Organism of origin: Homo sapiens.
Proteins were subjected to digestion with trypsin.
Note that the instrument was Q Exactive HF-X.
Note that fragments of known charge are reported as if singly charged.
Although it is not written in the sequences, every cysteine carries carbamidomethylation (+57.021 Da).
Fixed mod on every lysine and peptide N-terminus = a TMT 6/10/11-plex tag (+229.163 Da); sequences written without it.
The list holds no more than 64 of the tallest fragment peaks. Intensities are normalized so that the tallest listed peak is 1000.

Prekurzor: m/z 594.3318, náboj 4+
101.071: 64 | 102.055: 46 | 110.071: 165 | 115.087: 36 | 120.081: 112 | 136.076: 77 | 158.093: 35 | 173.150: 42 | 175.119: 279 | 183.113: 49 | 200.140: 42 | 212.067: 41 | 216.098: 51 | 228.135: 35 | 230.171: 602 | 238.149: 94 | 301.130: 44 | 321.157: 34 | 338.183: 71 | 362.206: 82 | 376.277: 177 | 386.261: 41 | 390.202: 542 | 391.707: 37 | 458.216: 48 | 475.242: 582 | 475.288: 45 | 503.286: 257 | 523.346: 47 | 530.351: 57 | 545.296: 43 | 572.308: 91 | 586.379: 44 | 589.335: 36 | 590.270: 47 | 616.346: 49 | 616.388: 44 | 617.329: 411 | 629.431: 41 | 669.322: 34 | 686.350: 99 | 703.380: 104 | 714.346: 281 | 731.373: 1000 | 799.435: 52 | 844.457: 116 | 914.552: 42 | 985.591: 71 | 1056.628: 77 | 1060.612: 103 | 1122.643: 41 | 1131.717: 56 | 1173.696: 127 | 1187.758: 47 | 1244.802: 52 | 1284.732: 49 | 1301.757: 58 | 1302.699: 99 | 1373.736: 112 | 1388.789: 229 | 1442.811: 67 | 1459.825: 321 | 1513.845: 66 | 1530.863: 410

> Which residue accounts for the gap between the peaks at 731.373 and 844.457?
Peak-to-peak difference 113.084; matches leucine or isoleucine (L/I), residue mass 113.084.

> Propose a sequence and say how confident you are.
CLNNLAASQLKLDHYR
Estimated confidence: 99%

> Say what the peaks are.
immonium Q 101.071
immonium H 110.071
immonium Y 136.076
y1-NH3 158.093
y1 175.119
internal-LN-CO 200.140
internal-SQ 216.098
internal-LN 228.135
cleaved tag 230.171
internal-HY 301.130
y2-NH3 321.157
y2 338.183
a1 362.206
b1 390.202
y3-NH3 458.216
y3 475.242
a2 475.288
b2 503.286
internal-KLD 586.379
a3 589.335
y4 590.270
b3 617.329
a4 703.380
b4-NH3 714.346
b4 731.373
b5 844.457
y6 1060.612
y7 1173.696
y8-NH3 1284.732
y8 1301.757
y9 1388.789
y10-NH3 1442.811
y10 1459.825
y11-NH3 1513.845
y11 1530.863

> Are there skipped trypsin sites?
Cleavage did not occur after K11; the total is 1.

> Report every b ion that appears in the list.
b1, b2, b3, b4 and b5.

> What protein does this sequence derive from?
Peptidyl-prolyl cis-trans isomerase FKBP8 (FKBP8, Q14318), residues 274 to 289.